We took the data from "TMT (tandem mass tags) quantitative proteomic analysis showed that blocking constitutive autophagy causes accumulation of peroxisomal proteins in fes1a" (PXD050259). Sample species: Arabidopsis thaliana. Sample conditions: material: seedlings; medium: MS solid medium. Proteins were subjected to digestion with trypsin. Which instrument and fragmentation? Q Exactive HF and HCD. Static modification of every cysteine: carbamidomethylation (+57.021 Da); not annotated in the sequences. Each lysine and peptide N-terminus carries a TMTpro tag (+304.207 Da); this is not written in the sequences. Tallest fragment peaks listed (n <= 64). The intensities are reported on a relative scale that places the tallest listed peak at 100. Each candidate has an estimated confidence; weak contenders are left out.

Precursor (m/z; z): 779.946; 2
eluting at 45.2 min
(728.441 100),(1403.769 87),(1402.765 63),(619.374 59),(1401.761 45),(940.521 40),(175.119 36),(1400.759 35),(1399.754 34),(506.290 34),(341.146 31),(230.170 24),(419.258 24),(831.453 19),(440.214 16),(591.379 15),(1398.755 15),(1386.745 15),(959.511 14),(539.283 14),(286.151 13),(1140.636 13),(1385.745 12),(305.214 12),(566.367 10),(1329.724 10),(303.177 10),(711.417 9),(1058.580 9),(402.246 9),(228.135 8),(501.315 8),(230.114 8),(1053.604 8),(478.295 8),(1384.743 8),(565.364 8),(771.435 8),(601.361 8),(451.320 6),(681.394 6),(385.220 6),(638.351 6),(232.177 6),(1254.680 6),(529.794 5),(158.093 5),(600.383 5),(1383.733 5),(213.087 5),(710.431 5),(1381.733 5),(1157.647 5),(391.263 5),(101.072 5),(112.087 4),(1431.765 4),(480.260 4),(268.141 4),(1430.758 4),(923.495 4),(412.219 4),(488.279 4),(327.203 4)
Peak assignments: 175.119 is y1 +R | 303.177 is y2 +Q | 402.246 is y3 +V | 501.315 is y4 +V | 600.383 is y5 +V | 728.441 is y6 +Q | 940.521 is y8 +PD | 1053.604 is y9 +L | 1140.636 is y10 +S | 419.258 is b1 +N | 506.290 is b2 +S | 619.374 is b3 +L | 831.453 is b5 +PD | 959.511 is b6 +Q | 1058.580 is b7 +V | 1157.647 is b8 +V | 158.093 is y1-NH3 | 286.151 is y2-NH3 | 385.220 is y3-NH3 | 711.417 is y6-NH3 | 923.495 is y8-NH3 | 488.279 is b2-H2O | 601.361 is b3-H2O | 391.263 is a1 | 478.295 is a2 | 591.379 is a3 | 771.435 is precursor-NH3++ | 213.087 is internal-PD | 228.135 is internal-QV | 327.203 is internal-QVV | 341.146 is internal-PDQ | 440.214 is internal-PDQV | 539.283 is internal-PDQVV | 638.351 is internal-PDQVVV | 101.072 is immonium Q | 112.087 is immonium R-NH3 | 305.214 is intact tag
Ranked matches:
#1 NSLPDQVVVQR (confidence 0.99)
Formula: C61[13C]7H116N18[15N]2O21 | Calculated monoisotopic mass: 1557.8799 Da | Matched intensity: 57% | Bond coverage: 9 of 10 | Source protein: Eukaryotic translation initiation factor 6-2 (EIF6-2, Q9M060) | Species: Arabidopsis thaliana | Observed mass: 1557.877 Da | Residues the ladder does not order: P4-D5